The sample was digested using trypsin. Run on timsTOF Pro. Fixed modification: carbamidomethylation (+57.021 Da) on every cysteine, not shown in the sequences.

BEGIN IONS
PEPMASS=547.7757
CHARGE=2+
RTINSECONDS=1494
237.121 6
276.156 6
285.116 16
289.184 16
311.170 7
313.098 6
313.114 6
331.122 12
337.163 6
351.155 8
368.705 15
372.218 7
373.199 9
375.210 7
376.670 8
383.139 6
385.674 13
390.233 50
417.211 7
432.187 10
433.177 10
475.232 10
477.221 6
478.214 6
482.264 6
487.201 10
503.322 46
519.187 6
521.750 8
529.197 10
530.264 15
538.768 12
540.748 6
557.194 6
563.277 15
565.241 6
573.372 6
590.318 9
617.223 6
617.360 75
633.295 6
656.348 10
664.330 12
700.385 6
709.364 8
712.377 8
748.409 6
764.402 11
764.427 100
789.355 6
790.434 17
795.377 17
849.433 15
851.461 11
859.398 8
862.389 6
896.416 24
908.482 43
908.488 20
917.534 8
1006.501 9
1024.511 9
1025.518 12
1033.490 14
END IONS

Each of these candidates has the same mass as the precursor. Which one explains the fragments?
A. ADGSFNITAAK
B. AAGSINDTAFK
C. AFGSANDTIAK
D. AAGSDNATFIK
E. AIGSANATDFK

Option A, ADGSFNITAAK. Matched b and y fragment ions: 8 for A, 0 for B, 0 for C, 0 for D and 0 for E.

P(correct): 0.99
Peak assignments: 289.184 (y3+), 313.114 (b4-H2O+), 331.122 (b4+), 372.218 (y4-H2O+), 390.233 (y4+), 503.322 (y5+), 538.768 (prec-H2O++), 617.360 (y6+), 764.427 (y7+), 851.461 (y8+), 859.398 (b9-H2O+), 908.482 (y9+)